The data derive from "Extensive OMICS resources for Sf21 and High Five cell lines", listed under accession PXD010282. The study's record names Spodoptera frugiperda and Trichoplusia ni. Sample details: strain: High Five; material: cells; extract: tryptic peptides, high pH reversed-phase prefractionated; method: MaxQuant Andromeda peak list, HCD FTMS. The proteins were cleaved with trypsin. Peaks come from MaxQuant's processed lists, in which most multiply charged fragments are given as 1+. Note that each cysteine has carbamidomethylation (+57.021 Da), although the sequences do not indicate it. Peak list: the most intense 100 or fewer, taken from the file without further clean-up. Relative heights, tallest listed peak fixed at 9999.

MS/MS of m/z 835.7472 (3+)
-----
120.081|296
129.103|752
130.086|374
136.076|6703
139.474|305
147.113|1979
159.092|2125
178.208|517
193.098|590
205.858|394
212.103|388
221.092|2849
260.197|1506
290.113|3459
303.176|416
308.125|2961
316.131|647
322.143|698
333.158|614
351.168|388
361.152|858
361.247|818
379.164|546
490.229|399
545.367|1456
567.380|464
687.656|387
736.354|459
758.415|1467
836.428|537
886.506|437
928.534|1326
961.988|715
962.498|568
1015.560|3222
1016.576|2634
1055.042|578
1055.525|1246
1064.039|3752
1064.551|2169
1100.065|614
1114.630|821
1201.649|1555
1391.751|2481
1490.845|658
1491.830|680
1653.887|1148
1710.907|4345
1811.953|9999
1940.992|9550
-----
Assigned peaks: 147.11 [y1] | 260.20 [y2] | 361.25 [y3] | 545.37 [y5] | 1391.75 [y12] | 1653.89 [y14] | 1710.91 [y15] | 1811.95 [y16] | 1940.99 [y17] | 1064.04 [y18++] | 221.09 [b2] | 308.13 [b3] | 379.16 [b4] | 129.10 [y1-H2O] | 130.09 [y1-NH3] | 1055.04 [y18-H2O++] | 1055.53 [y18-NH3++] | 290.11 [b3-H2O] | 361.15 [b4-H2O] | 193.10 [a2] | 351.17 [a4] | 316.13 [int WE] | 322.14 [int TGY] | 120.08 [F immonium] | 136.08 [Y immonium] | 159.09 [W immonium]
Putative peptide: YGSAWETGYVTTFRPEDLATLK
Match confidence: 0.99
Modifications: none; Molecular formula: C115H169N27O36; Intensity explained: 74%; Bond coverage: 12 of 21; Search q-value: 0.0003; Protein: ATP-dependent RNA helicase SUV3 homolog, mitochondrial (LOC113507685, A0A7E5WZT4); Location: 490-511; Protein's organism: Trichoplusia ni; Stretches of unproven order: Y1-G2, Y9-V10, T11-D17, L18-A19